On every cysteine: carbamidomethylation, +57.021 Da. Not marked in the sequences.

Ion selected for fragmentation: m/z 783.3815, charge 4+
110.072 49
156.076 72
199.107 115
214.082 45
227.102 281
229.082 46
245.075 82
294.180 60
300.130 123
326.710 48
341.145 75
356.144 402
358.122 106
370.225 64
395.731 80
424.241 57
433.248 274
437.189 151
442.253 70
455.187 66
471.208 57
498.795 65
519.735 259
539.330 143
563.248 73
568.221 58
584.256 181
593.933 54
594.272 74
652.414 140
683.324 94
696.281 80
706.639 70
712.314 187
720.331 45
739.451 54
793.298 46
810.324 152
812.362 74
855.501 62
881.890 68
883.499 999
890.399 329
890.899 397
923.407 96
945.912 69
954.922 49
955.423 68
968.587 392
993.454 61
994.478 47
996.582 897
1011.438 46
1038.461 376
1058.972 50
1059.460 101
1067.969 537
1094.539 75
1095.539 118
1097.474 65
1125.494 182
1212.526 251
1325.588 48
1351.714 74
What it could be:
1. ARPTILSSGLPEEPDQNLSSPEEVFHSGH: secure, 99%
Elemental formula: C135H208N38O48; Bonds covered: 18 of 28; Protein: Early estrogen-induced gene 1 protein (EEIG1, Q5T9C2); Protein's organism: Homo sapiens; Order taken from the database: A1-I5, S8-G9, P11-E12, P14-Q16, N17-L18, S27-G28
Peak labels: 883.50 = b9 | 996.58 = b10 | 1067.97 = y19++ | 356.14 = internal PEE | 890.90 = y16++ isotope | 968.59 = a10 | 1038.46 = y9 | 890.40 = y16++ | 227.10 = internal PE | 433.25 = b9-H2O++ | 519.74 = y9++ | 1212.53 = y11 | 712.31 = y19+++ | 1125.49 = y10 | 584.26 = y5 | 437.19 = y4 | 539.33 = b5 | 652.41 = b6 | 300.13 = y3 | 199.11 = internal PT | 1059.46 = y19-NH3++ | 923.41 = y8-H2O | 683.32 = y6 | 696.28 = internal PEEPDQ | 341.15 = internal PDQ | 812.36 = y7 | 594.27 = y16+++ isotope | 1351.71 = b13 | 563.25 = y10++ | 156.08 = y1 | 442.25 = b9++ | 945.91 = y17-H2O++ | 955.42 = y17++ isotope | 881.89 = y16-NH3++ | 455.19 = internal PDQN | 498.80 = b10++ | 370.23 = b7++ | 855.50 = a9 | 568.22 = internal PEEPD | 471.21 = y8++ | 593.93 = y16+++ | 739.45 = b7 | 954.92 = y17++ | 110.07 = imm. H | 326.71 = b6++ | 720.33 = y13++

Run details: The sample was sourced from Homo sapiens. These are HCD spectra.